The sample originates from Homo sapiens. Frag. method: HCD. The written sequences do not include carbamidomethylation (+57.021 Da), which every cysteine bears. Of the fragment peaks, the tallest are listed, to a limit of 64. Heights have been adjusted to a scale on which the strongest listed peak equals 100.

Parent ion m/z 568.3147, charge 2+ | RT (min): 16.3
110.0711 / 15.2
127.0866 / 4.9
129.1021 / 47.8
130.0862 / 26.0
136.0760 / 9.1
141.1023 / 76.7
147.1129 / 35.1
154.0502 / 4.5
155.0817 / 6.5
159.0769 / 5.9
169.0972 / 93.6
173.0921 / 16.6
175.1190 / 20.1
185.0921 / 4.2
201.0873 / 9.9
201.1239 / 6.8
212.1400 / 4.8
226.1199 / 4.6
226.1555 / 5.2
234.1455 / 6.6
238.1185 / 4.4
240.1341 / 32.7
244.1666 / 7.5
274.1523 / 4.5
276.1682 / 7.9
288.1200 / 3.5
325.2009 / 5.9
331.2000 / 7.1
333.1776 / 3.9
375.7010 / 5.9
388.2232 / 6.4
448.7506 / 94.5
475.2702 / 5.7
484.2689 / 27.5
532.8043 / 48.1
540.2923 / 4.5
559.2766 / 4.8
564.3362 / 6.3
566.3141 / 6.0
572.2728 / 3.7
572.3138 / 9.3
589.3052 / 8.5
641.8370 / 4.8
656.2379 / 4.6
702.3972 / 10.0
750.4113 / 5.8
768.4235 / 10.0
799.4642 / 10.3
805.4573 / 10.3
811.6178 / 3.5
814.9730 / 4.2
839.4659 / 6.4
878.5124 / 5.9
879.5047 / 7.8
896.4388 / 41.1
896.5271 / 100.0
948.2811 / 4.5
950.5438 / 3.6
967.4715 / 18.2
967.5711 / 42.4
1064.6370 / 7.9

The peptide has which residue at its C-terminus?
Lysine, written K.

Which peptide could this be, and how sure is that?
APAPARPSGPSK
Confidence: 99%

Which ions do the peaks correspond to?
ion	m/z
internal GP-CO	127.0866
y1-H2O+	129.1021
y1-NH3+	130.0862
a2+	141.1023
y1+	147.1129
internal GP	155.0817
b2+	169.0972
internal PS	185.0921
a3+	212.1400
y2+	234.1455
b3+	240.1341
b6-NH3++	274.1523
internal PAR	325.2009
y3+	331.2000
y4+	388.2232
y9++	448.7506
y10-H2O++	475.2702
y10++	484.2689
y11++	532.8043
b6+	564.3362
y6+	572.3138